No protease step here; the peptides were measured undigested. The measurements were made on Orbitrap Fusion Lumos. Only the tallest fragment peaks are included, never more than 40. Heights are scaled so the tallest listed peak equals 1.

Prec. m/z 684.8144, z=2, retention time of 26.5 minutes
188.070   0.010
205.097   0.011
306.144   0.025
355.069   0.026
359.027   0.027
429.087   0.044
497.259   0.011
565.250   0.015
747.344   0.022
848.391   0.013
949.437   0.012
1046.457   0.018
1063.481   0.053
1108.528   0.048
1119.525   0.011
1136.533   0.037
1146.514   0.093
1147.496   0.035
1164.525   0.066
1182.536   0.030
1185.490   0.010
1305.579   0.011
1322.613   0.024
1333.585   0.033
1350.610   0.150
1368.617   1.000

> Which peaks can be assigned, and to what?
m/z 205.097: y_1
m/z 306.144: y_2
m/z 497.259: y_8^2
m/z 1108.528: y_9
m/z 747.344: b_6
m/z 848.391: b_7
m/z 949.437: b_8
m/z 1063.481: b_9
m/z 1164.525: b_10
m/z 1046.457: b_9-17
m/z 1146.514: b_10-18
m/z 1147.496: b_10-17
m/z 1136.533: a_10
m/z 1368.617: precursor

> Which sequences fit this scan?
MEDRSKTTNTW [confident, 99%]

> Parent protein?
Fas apoptotic inhibitory molecule 1 (FAIM, Q9NVQ4), residues 90 to 100.